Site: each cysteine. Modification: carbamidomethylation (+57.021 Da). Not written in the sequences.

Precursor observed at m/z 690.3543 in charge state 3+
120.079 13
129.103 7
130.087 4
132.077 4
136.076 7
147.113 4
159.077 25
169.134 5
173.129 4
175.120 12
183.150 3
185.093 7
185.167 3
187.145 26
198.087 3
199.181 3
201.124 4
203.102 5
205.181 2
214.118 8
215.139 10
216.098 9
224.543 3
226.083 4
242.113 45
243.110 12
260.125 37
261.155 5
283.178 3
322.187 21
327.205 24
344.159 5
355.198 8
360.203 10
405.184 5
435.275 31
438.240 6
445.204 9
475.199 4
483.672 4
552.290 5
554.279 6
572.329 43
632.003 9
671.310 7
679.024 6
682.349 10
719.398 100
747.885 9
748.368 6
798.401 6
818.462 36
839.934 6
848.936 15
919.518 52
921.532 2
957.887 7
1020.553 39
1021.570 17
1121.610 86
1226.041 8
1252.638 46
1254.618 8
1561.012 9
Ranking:
1. TGTLTTNQMTTTVFHLFR [0.99]
PTMs: none | Calculated mass: 2068.0412 Da | Precursor mass error: -0.0 ppm | Intensity explained: 80% | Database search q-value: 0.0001 | Protein: P-type Ca(2+) transporter (PF3D7_0106300, Q76NN8) | Residues: 360-377 | Protein's organism: Plasmodium falciparum | Residues the ladder does not order: T1-G2, N7-Q8
Peak identities:
175.12,y(1)
322.19,y(2)
435.28,y(3)
572.33,y(4)
719.40,y(5)
360.20,y(5)++
818.46,y(6)
919.52,y(7)
1020.55,y(8)
1121.61,y(9)
1252.64,y(10)
747.89,y(12)++
798.40,y(13)++
848.94,y(14)++
159.08,b(2)
260.13,b(3)
682.35,y(11)-NH3++
839.93,y(14)-H2O++
242.11,b(3)-H2O
355.20,b(4)-H2O
173.13,internal-TV-CO
185.09,internal-TT-H2O
187.15,internal-TL-CO
198.09,internal-TN-H2O
201.12,internal-TV
203.10,internal-TT
215.14,internal-TL
216.10,internal-TN
243.11,internal-NQ
344.16,internal-TNQ
445.20,internal-TTNQ
475.20,internal-TNQM
120.08,imm F

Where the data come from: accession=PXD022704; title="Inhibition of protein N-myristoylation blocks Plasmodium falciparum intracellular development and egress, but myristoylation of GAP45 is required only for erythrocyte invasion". Taxonomy: Plasmodium falciparum 3D7. The proteins had been digested by trypsin. The experiment used Q Exactive as its mass spectrometer.